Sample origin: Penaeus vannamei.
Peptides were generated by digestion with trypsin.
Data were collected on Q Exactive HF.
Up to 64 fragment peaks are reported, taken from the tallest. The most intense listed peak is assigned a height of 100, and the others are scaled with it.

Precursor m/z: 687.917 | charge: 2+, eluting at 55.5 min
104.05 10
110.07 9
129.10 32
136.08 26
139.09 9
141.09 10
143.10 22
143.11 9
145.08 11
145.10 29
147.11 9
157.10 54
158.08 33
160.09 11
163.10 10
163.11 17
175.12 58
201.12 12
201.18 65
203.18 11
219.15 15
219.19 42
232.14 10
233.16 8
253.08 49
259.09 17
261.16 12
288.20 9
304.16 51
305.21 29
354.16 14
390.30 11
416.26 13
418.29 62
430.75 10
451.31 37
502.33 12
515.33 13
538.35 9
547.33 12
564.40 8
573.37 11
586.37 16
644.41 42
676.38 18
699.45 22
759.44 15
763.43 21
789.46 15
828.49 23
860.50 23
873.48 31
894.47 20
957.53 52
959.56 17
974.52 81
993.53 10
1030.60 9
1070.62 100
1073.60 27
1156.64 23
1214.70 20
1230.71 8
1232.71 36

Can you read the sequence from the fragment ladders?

The precursor appears at m/z 687.917 with charge 2+; its neutral mass is 1373.819 Da.

y series | from C-terminus | start H2O + H+ (19.018):
y1 175.12: +156.10 = R
y2 232.14: +57.02 = G
y4 416.26: +184.12 = maybe A + L/I; order not shown
y5 515.33: +99.07 = V
y6 586.37: +71.04 = A
y7 699.45: +113.08 = L/I
y8 828.49: +129.04 = E
y9 957.53: +129.04 = E
From the end of the y ladder to the whole peptide (MH+): 417.30 = L/I with the terminal +304.21

b series, N-terminal residue first, counted from a proton (1.007):
b1 418.29: +417.28 = L/I with the terminal +304.21
b2 547.33: +129.04 = E
b3 676.38: +129.05 = E
b4 789.46: +113.08 = L/I
b5 860.50: +71.04 = A
b6 959.56: +99.06 = V
b7 1030.60: +71.04 = A
(MH+ - H2O) less the final b ion: 326.22 = a gap, not read here

From b 1030.60, y 232.14 and the neutral mass: 113.09 = L/I

The matched sequence, [iTRAQ8plex]-LEELAVALGR, has a theoretical mass of 1373.819 Da. These steps cannot tell L from I.

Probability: 0.99
Fragment annotation: 418.29 -> b1; 175.12 -> y1; 957.53 -> y9; 828.49 -> y8; 860.50 -> b5; 699.45 -> y7; 676.38 -> b3; 959.56 -> b6; 586.37 -> y6; 789.46 -> b4; 416.26 -> y4; 515.33 -> y5; 547.33 -> b2; 390.30 -> a1; 232.14 -> y2; 1030.60 -> b7